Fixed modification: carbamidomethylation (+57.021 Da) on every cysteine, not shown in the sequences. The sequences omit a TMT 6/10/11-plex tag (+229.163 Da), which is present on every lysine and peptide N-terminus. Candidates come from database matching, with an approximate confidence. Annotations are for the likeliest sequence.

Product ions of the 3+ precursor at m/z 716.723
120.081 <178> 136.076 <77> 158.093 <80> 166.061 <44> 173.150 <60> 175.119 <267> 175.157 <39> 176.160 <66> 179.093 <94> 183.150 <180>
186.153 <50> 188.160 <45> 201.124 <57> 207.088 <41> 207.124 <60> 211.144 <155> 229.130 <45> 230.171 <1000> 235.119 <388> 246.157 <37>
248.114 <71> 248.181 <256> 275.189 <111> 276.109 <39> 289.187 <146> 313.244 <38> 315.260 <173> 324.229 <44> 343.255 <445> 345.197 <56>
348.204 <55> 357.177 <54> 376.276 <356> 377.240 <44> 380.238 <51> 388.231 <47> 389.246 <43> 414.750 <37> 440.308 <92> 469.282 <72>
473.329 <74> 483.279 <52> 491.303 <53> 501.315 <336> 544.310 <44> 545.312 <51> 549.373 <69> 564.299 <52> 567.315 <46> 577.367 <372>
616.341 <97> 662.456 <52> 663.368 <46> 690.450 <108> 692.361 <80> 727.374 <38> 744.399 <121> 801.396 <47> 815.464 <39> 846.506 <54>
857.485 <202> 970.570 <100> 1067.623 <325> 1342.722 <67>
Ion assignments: 175.119 (y1), 246.157 (y2), 388.231 (y4), 501.315 (y5), 616.341 (y6), 744.399 (y7), 857.485 (y8), 970.570 (y9), 1067.623 (y10), 343.255 (b1), 440.308 (b2), 577.367 (b3), 289.187 (b3^2), 690.450 (b4), 389.246 (b5^2), 158.093 (y1-NH3), 229.130 (y2-NH3), 727.374 (y7-NH3), 380.238 (b5-H2O^2), 846.506 (b6-H3PO4), 315.260 (a1), 549.373 (a3), 662.456 (a4), 183.150 (int PL-CO), 201.124 (int IS), 207.124 (int PH-CO), 211.144 (int PL), 235.119 (int PH), 324.229 (int PLL), 348.204 (int PHI), 357.177 (int LQD), 567.315 (int PLLQD), 230.171 (whole tag)
Leading candidate: LPHISS[+79.9663]HPLLQDLAAAR - 65% / LPHIS[+79.9663]SHPLLQDLAAAR - 35%
The peaks do not settle the modification site.
Protein: Centrosomal protein of 170 kDa protein B (Cep170b, Q80U49)
Observed mass: 2147.147 Da

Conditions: organism=Mus musculus. The study asks which phosphorylation sites in mouse cortical neurons depend on the kinase SLK. Cultured neurons were transduced with control or shRNA against Slk lentivirus (5 replicates each), TMT10plex-labelled, combined, phospho-enriched and fractionated, so each run holds all conditions mixed. Sample conditions: material: cultured cortical neurons; time: 14-15 days in vitro; medium: Basal Medium Eagle with B-27, FBS, glucose, L-glutamine; extract: phosphopeptide enrichment; mixed conditions: control vector (channels 126-128C) and Slk knockdown shRNA (channels 129N-131). Proteolytic enzyme: trypsin. These are HCD spectra acquired on Q Exactive.